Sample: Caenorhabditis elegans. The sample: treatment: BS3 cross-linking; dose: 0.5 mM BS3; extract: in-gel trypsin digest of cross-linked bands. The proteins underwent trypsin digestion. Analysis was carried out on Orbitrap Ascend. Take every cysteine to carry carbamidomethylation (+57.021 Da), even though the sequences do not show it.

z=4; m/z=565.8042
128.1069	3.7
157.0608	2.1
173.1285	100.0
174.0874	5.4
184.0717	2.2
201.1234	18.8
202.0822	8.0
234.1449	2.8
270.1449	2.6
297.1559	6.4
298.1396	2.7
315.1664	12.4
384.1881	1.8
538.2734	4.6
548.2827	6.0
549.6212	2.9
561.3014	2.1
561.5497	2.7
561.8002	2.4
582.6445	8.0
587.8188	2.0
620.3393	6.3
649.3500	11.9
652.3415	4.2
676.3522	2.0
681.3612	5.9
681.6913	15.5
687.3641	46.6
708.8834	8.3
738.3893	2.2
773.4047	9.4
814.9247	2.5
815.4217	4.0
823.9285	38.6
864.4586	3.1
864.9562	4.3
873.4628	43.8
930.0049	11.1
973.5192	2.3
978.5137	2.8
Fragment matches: 234.1449 (y2 +SK) | 548.2827 (y4 +WQ) | 587.8188 (y9++) | 652.3415 (y10++ +E) | 708.8834 (y11++ +L) | 773.4047 (y12++ +E) | 823.9285 (y13++ +T) | 549.6212 (y13+++) | 873.4628 (y14++ +V) | 582.6445 (y14+++) | 930.0049 (y15++ +I) | 620.3393 (y15+++) | 973.5192 (y16++ +S) | 649.3500 (y16+++) | 687.3641 (y17+++ +N) | 201.1234 (b2 +SL) | 315.1664 (b3 +N) | 676.3522 (b17+++) | 814.9247 (y13-H2O++) | 815.4217 (y13-NH3++) | 864.4586 (y14-H2O++) | 864.9562 (y14-NH3++) | 297.1559 (b3-H2O) | 298.1396 (b3-NH3) | 384.1881 (b4-H2O) | 173.1285 (a2) | 561.3014 (p-H2O++++) | 561.5497 (p-NH3++++) | 174.0874 (int(NS-CO)) | 184.0717 (int(NS-H2O)) | 202.0822 (int(NS)) | 561.8002 (p-NH3++++ isotope)
Putative peptide: SLNSIVTELENKRIDWQSK, 99%
Modified residues: none
Theoretical neutral mass: 2259.1859 Da
Precursor mass error: +0.8 ppm
Matched intensity: 91%
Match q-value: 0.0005
Source protein: Chromosome condensation protein dpy-27 (dpy-27, P48996)
Protein positions: 380-398
Taxon: Caenorhabditis elegans
Order not shown by the fragments: S1-L2, N11-D15, W16-Q17, S18-K19